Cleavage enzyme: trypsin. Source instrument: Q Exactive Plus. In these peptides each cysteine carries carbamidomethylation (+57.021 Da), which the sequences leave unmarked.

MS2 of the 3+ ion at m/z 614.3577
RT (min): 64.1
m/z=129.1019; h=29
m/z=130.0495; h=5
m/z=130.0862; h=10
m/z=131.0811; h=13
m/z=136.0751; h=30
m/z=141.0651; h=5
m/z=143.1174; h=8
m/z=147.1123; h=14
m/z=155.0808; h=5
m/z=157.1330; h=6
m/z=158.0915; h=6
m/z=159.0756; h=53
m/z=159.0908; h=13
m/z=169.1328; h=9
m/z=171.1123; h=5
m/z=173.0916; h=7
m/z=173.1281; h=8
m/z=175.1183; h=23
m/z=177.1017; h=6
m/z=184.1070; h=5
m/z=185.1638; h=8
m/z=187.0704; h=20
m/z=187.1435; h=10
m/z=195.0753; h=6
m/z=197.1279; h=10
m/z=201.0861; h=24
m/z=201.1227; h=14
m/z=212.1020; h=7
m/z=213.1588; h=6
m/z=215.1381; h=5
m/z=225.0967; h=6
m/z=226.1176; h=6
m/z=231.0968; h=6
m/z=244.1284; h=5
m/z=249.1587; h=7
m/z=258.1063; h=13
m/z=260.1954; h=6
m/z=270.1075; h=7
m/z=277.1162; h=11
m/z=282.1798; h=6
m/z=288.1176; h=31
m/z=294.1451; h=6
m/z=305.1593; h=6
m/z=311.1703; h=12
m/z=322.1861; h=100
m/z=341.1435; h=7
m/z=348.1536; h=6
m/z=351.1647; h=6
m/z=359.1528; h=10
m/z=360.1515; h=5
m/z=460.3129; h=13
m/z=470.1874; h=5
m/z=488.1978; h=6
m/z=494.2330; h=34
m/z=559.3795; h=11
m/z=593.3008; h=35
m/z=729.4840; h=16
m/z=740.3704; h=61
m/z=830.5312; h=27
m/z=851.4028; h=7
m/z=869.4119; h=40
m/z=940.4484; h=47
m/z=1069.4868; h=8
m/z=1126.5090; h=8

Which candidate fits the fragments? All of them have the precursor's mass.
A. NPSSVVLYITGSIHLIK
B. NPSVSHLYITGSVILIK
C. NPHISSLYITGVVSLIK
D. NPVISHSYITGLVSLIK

Choice D, NPVISHSYITGLVSLIK.

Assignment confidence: 99%
Assignments:
  147.1123 y1
  260.1954 y2
  187.1435 y3++
  460.3129 y4
  559.3795 y5
  729.4840 y7
  830.5312 y8
  212.1020 b2
  311.1703 b3
  129.1019 y1-H2O
  130.0862 y1-NH3
  195.0753 b2-NH3
  294.1451 b3-NH3
  184.1070 a2
  136.0751 immonium Y